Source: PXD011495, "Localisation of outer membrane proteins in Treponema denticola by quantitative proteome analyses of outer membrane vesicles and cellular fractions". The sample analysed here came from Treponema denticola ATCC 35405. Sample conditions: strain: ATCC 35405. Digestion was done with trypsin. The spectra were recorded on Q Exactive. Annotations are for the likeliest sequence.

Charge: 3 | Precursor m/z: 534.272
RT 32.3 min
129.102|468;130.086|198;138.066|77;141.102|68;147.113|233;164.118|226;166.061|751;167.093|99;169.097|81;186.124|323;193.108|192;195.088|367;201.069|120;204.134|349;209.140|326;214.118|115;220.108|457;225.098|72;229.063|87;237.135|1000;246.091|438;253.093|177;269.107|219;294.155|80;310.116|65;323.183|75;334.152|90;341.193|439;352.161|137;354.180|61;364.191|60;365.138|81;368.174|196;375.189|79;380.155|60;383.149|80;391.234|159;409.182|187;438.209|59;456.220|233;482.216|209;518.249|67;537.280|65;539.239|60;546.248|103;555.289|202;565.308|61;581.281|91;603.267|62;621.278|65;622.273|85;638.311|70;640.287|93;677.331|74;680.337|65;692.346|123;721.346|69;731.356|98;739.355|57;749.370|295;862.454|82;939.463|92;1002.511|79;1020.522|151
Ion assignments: y1 147.113, y2 204.134, y3 341.193, y4 456.220, y5 555.289, y6 692.346, y7 749.370, y7^2 375.189, y8 862.454, y10 1020.522, b2 237.135, b3 368.174, b4 482.216, b5 581.281, b6 638.311, b7 739.355, y1-H2O 129.102, y1-NH3 130.086, y2-H2O 186.124, y3-H2O 323.183, y4-H2O 438.209, y5-H2O 537.280, y7-H2O 731.356, y10-H2O 1002.511, b6-NH3 621.278, b7-H2O 721.346, a2 209.140, int GH-CO 167.093, int GH 195.088, int NV 214.118, int DH-CO 225.098, int MN 246.091, int DH 253.093, int HM 269.107, int GHV 294.155, int DHG 310.116, int HVD 352.161, int HMN 383.149, int GHVD 409.182
Best match: VHMNVGTIGHVDHGK
Estimated probability: 99%
Modified residues: none
Explained intensity: 70%
Protein match: Elongation factor Tu (tuf, Q73PN3)
Protein positions: 11-25
Measured neutral mass: 1599.794 Da